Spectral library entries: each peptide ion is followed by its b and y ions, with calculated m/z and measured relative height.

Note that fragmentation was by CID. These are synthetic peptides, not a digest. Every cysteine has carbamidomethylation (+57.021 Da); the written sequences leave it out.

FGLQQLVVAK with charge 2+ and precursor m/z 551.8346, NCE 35
205.10 15 b2+
218.15 27 y2+
265.19 1 y5++
317.22 63 y3+
318.18 24 b3+
329.22 1 y6++
393.25 11 y7++
416.29 47 y4+
446.24 21 b4+
449.79 53 y8++
478.30 5 y9++
529.37 43 y5+
574.30 9 b5+
657.43 100 y6+
687.38 18 b6+
785.49 97 y7+
786.45 68 b7+
885.52 32 b8+
898.57 19 y8+
955.59 26 y9+
956.56 30 b9+

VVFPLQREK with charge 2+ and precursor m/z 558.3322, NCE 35
199.14 8 b2+
276.16 1 y2+
280.66 1 y4++
337.20 1 y5++
346.21 4 b3+
385.73 21 y6++
432.26 3 y3+
443.27 1 b4+
459.26 100 y7++
485.28 1 b8++
508.80 6 y8++
560.32 1 y4+
673.40 3 y5+
684.41 1 b6+
770.45 47 y6+
840.51 1 b7+
917.52 14 y7+
969.55 2 b8+
1016.59 1 y8+

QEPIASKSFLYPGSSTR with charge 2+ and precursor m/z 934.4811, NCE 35
276.17 1 y2+
355.16 2 b3+
363.20 2 y3+
421.22 1 b8++
450.23 5 y4+
468.25 2 b4+
507.25 2 y5+
514.26 1 y9++
539.28 1 b5+
551.30 3 b10++
557.78 1 y10++
604.30 64 y6+
626.31 3 b6+
665.34 4 y12++
681.36 2 b12++
700.86 6 y13++
709.87 1 b13++
753.39 3 b14++
754.41 3 b7+
757.40 4 y14++
767.37 31 y7+
805.93 100 y15++
841.44 6 b8+
847.43 4 b16++
870.45 28 y16++
880.45 22 y8+
988.51 2 b9+
1027.52 14 y9+
1101.59 6 b10+
1114.55 38 y10+
1242.65 10 y11+
1264.66 12 b11+
1329.68 16 y12+
1361.71 1 b12+
1400.72 9 y13+
1505.76 1 b14+
1513.80 1 y14+
1592.80 1 b15+
1610.85 6 y15+
1693.84 3 b16+
1739.90 1 y16+

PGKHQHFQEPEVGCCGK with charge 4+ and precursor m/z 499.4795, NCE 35
147.11 1 y1+
155.08 1 b2+
182.59 1 y3++
183.44 1 b5+++
204.13 1 y2+
229.12 1 b6+++
262.60 1 y4++
274.65 1 b5++
278.15 1 b7+++
283.18 1 b3+
291.11 14 y5++
340.65 35 y6++
343.18 1 b6++
363.85 8 b9+++
364.16 8 y3+
396.20 12 b10+++
405.17 1 y7++
416.71 1 b7++
420.24 1 b4+
453.69 12 y8++
480.74 13 b8++
483.21 2 y12+++
491.24 25 b13+++
524.20 10 y4+
544.58 1 b14+++
545.26 28 b9++
548.29 1 b5+
571.58 2 y14+++
581.22 54 y5+
582.24 18 y10++
593.79 2 b10++
597.93 1 b15+++
614.28 6 y15+++
655.78 1 y11++
658.31 100 b11++
680.29 22 y6+
685.35 1 b6+
707.85 19 b12++
724.31 1 y12++
736.36 1 b13++
788.34 1 y13++
809.33 1 y7+
816.37 1 b14++
832.42 1 b7+
896.39 1 b15++
906.38 1 y8+
924.90 1 b16++
960.48 1 b8+

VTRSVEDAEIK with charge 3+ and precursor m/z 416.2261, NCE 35
147.11 3 y1+
195.12 1 y3++
201.12 6 b2+
222.63 1 b4++
230.64 1 y4++
260.20 30 y2+
272.17 9 b5++
288.16 4 y5++
336.69 17 b6++
352.68 4 y6++
357.22 2 b3+
389.24 8 y3+
394.20 8 b7++
402.21 1 y7++
429.72 3 b8++
444.26 7 b4+
460.28 12 y4+
494.24 10 b9++
523.78 38 y9++
543.32 15 b5+
550.78 1 b10++
574.30 100 y10++
575.30 47 y5+
672.37 7 b6+
704.35 22 y6+
787.39 3 b7+
803.41 1 y7+
858.43 2 b8+
890.45 1 y8+
987.47 1 b9+

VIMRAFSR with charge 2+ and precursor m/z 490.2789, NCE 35
175.12 45 y1+
213.16 25 b2+
240.63 1 y4++
262.15 10 y2+
286.17 3 b5++
318.68 24 y5++
344.20 5 b3+
359.71 5 b6++
384.20 22 y6++
403.22 3 b7++
409.22 14 y3+
440.74 16 y7++
480.26 100 y4+
500.30 14 b4+
571.34 8 b5+
636.36 4 y5+
718.41 25 b6+
767.40 19 y6+
805.44 48 b7+
880.48 1 y7+

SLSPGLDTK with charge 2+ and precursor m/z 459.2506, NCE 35
147.11 1 y1+
201.12 36 b2+
248.16 9 y2+
267.15 1 y5++
288.16 27 b3+
315.68 2 y6++
359.19 22 y7++
363.19 2 y3+
385.21 1 b4+
415.73 1 y8++
442.23 1 b5+
476.27 1 y4+
533.29 2 y5+
555.31 1 b6+
630.35 51 y6+
670.34 4 b7+
717.38 100 y7+
771.39 1 b8+
830.46 1 y8+

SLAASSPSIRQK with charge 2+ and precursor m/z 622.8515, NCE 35
201.12 11 b2+
272.16 20 b3+
275.17 1 y2+
343.20 8 b4+
364.72 8 y6++
408.24 5 y7++
430.23 3 b5+
431.27 12 y3+
451.76 11 y8++
485.77 1 b10++
487.27 26 y9++
517.26 3 b6+
522.79 67 y10++
544.36 4 y4+
549.80 1 b11++
579.34 4 y11++
614.31 13 b7+
631.39 5 y5+
701.35 1 b8+
728.44 100 y6+
814.43 1 b9+
815.47 46 y7+
902.51 51 y8+
970.53 5 b10+
973.54 18 y9+
1044.58 14 y10+
1098.59 4 b11+

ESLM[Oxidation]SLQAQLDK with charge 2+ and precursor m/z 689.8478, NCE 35
217.08 1 b2+
262.14 18 y2+
330.17 4 b3+
375.22 41 y3+
408.23 1 y7++
477.20 9 b4+
503.28 33 y4+
525.27 22 y9++
564.23 3 b5+
574.32 92 y5+
581.81 38 y10++
625.33 4 y11++
677.32 11 b6+
702.38 93 y6+
805.38 10 b7+
815.46 29 y7+
876.41 8 b8+
902.49 100 y8+
1004.47 12 b9+
1049.53 20 y9+
1117.56 9 b10+
1162.61 2 y10+
1232.58 8 b11+
1249.65 1 y11+

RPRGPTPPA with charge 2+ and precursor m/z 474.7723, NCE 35
187.11 13 y2+
254.16 6 b2+
282.67 2 b5++
284.16 26 y3+
333.20 6 b6++
348.20 1 y7++
381.72 5 b7++
385.21 1 y4+
396.72 100 y8++
430.25 26 b8++
467.28 3 b4+
539.28 2 y6+
665.38 6 b6+
695.38 14 y7+
762.44 1 b7+
792.44 6 y8+

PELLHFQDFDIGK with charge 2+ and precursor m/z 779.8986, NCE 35
227.10 7 b2+
317.22 33 y3+
340.19 49 b3+
369.20 12 b6++
432.25 15 y4+
433.23 10 b7++
453.27 20 b4+
485.24 12 y8++
553.77 21 y9++
564.28 1 b9++
579.31 73 y5+
590.33 58 b5+
610.31 30 y10++
678.34 13 b11++
694.34 91 y6+
731.37 37 y12++
737.40 79 b6+
822.40 12 y7+
865.46 44 b7+
969.47 68 y8+
980.48 62 b8+
1106.53 100 y9+
1127.55 17 b9+
1219.61 23 y10+
1242.58 65 b10+
1332.69 6 y11+
1355.66 37 b11+
1412.68 16 b12+
1461.74 6 y12+

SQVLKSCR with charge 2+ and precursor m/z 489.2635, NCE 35
175.12 8 y1+
216.10 76 b2+
275.64 3 y4++
278.68 1 b5++
315.17 57 b3+
322.19 1 b6++
332.18 4 y5++
335.15 7 y2+
381.72 44 y6++
422.18 65 y3+
428.25 16 b4+
445.75 9 y7++
550.28 72 y4+
556.35 1 b5+
643.38 3 b6+
663.36 100 y5+
762.43 72 y6+
803.41 9 b7+
890.49 1 y7+

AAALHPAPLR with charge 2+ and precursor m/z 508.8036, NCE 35
143.08 1 b2+
175.12 1 y1+
214.12 5 b3+
232.63 1 b5++
277.18 2 y5++
281.16 1 b6++
288.20 1 y2+
316.68 1 b7++
327.20 2 b4+
345.71 14 y6++
365.21 1 b8++
385.26 4 y3+
402.25 2 y7++
437.77 10 y8++
456.29 3 y4+
464.26 39 b5+
473.29 2 y9++
553.35 100 y5+
561.31 1 b6+
632.35 3 b7+
690.40 23 y6+
729.40 1 b8+
803.49 2 y7+
842.49 2 b9+
874.53 1 y8+
945.56 1 y9+